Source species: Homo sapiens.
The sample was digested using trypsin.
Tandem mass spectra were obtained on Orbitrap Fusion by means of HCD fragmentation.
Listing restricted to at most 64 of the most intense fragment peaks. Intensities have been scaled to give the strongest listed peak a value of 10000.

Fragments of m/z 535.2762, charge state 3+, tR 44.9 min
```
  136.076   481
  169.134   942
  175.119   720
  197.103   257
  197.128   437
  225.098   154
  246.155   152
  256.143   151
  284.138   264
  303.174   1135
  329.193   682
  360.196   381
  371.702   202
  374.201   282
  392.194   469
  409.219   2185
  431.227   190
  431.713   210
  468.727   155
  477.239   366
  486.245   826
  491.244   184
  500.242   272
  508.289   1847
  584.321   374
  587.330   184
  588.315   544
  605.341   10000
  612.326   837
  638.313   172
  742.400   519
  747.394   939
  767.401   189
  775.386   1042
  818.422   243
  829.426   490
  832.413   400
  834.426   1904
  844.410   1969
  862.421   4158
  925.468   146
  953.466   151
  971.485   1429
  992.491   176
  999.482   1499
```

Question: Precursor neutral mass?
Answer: In daltons, 1602.807, from (m/z − 1.00728) × 3.

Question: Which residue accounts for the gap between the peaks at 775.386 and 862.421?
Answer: The gap equals 87.035 and corresponds to serine (S), which has a residue mass of 87.032.

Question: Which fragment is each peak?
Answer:
175.119  y1
246.155  y2
409.219  y3
508.289  y4
605.341  y5
303.174  y5^2+
742.400  y6
371.702  y6^2+
829.426  y7
992.491  y8
638.313  y10^2+
329.193  b3
612.326  b5
775.386  b6
862.421  b7
431.713  b7^2+
999.482  b8
500.242  b8^2+
392.194  y3-NH3
588.315  y5-NH3
844.410  b7-H2O
491.244  b8-H2O^2+
747.394  a6
834.426  a7
971.485  a8
169.134  internal-PV-CO
197.103  internal-SH-CO
197.128  internal-PV
225.098  internal-SH
256.143  internal-PW-CO
284.138  internal-PW
431.227  internal-PVYA
136.076  imm Y

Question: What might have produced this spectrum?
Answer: ATRPWYSHPVYAR (confidence 99%)

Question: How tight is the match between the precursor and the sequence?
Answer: With a calculated m/z of 535.2758, the error comes to +0.8 ppm.

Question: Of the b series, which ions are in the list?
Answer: b3, b5, b6, b7 and b8.